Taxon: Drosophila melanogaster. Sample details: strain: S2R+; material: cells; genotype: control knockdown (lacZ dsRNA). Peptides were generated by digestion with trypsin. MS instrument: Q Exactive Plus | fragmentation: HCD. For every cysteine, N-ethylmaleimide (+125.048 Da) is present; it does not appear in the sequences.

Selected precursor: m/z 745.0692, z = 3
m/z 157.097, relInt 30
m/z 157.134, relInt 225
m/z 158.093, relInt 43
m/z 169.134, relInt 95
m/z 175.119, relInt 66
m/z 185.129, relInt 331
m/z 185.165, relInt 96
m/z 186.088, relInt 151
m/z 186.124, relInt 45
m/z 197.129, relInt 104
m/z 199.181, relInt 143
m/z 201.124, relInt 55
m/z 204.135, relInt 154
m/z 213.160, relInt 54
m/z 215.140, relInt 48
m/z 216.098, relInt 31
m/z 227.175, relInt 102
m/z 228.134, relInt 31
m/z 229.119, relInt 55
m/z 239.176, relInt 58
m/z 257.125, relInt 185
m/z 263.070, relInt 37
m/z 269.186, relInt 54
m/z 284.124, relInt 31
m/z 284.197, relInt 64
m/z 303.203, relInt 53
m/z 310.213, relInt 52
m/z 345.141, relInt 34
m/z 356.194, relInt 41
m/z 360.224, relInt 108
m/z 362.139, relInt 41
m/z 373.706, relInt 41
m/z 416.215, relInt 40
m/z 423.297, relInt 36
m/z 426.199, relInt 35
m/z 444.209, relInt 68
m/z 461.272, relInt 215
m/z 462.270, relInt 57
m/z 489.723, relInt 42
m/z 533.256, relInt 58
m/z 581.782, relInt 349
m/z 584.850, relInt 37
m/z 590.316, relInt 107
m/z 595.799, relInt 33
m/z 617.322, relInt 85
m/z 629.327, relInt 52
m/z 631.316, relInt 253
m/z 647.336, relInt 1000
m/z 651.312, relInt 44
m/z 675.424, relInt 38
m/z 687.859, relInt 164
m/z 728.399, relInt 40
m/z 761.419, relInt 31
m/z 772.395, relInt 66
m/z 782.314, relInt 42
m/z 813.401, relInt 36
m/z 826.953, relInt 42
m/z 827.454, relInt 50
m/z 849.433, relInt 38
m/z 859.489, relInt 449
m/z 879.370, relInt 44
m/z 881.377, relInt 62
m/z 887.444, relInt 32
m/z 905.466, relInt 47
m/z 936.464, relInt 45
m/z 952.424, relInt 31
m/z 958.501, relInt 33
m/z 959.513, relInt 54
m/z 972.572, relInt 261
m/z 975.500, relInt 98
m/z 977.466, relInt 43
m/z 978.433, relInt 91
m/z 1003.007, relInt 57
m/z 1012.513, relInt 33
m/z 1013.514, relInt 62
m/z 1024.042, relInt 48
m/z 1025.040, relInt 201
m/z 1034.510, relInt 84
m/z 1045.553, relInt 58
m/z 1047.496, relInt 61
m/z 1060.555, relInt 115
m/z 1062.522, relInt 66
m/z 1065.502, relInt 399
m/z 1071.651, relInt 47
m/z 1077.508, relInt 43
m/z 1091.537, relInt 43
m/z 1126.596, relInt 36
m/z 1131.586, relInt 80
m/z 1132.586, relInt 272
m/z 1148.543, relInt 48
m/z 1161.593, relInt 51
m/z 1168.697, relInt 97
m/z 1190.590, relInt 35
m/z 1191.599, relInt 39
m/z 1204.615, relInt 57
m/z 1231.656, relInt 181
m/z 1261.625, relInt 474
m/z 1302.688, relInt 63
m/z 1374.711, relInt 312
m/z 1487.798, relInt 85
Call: IAVCVTHSEPVLLVGETGVGK
Confidence: 99%
Mods: only the fixed ones | Molecular formula: C99H165N25O31S | Theoretical neutral mass: 2232.1824 Da | Bond coverage: 17 of 20 | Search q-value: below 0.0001 | Organism: Drosophila melanogaster | Residues whose order the peaks leave open: C4-T6, G20-K21
Marked peaks: 157.097 int VG, 157.134 a2, 169.134 int PV-CO, 185.129 b2, 185.165 int VL-CO, 186.124 y2-H2O, 197.129 int PV, 201.124 int VT, 204.135 y2, 213.160 int VL, 284.197 b3, 303.203 y3, 310.213 int PVL, 345.141 int GETG, 360.224 y4, 373.706 y8 2+, 416.215 b7-H2O 2+, 423.297 int PVLL, 461.272 y5, 533.256 b9 2+, 581.782 b10 2+, 584.850 y12 2+, 590.316 y6, 629.327 y7-H2O, 631.316 b11 2+, 647.336 y7, 687.859 b12 2+, 728.399 y8-H2O, 761.419 y15 2+, 849.433 b7, 859.489 y9, 936.464 b8, 972.572 y10, 975.500 y18 2+, 1025.040 y19 2+, 1047.496 b9-H2O, 1060.555 y20 2+, 1065.502 b9, 1071.651 y11, 1168.697 y12, 1261.625 b11, 1374.711 b12, 1487.798 b13
Another precursor seems to contribute: LIRETYEEIGLNPADVVYVEAHGTGTK [z=4] - 227.175 b2, 1034.510 b8, 1062.522 y10, 1161.593 y11, 1204.615 b10